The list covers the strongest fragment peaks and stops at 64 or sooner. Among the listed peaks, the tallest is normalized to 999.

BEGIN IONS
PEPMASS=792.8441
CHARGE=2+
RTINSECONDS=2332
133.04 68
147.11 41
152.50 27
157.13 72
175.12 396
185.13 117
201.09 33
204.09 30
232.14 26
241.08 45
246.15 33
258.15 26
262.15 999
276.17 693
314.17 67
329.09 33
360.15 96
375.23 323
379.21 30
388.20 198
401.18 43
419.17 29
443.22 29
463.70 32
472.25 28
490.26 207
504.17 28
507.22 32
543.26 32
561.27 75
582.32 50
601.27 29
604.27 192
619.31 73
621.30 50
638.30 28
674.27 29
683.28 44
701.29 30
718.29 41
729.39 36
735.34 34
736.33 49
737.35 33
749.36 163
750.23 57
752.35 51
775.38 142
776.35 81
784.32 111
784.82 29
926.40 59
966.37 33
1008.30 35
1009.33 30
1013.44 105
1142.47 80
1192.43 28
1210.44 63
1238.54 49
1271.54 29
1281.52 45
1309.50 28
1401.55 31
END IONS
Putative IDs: {"LAEEESC[+47.9847]REDVTR": "90%"}
Mass error: +0.2 ppm | Observed mass: 1583.674 Da | Stretches of unproven order: L1-A2
Marked peaks:
- y2, 276.17
- y1, 175.12
- y3, 375.23
- y4, 490.26
- y6²⁺, 388.20
- b2, 185.13
- parent-NH3²⁺, 784.32
- y8, 1013.44
- y9, 1142.47
- y5, 619.31
- a2, 157.13
- b3, 314.17
- b10, 1210.44
- y7, 926.40
- a11, 1281.52
- int(RED), 401.18
- int(AE), 201.09
- b8, 966.37
- y8²⁺, 507.22
- y7²⁺, 463.70
- y6-H2O²⁺, 379.21
- y10, 1271.54
- b4, 443.22
- y4-H2O, 472.25
- b11, 1309.50
- b10-H2O, 1192.43
- y2-H2O, 258.15

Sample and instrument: The biological source of the sample is Mus musculus. Experimental condition: genotype: wild type; material: spleen; extract: integral membrane fraction (carbonate-extracted); time: adult. The digest was prepared with trypsin.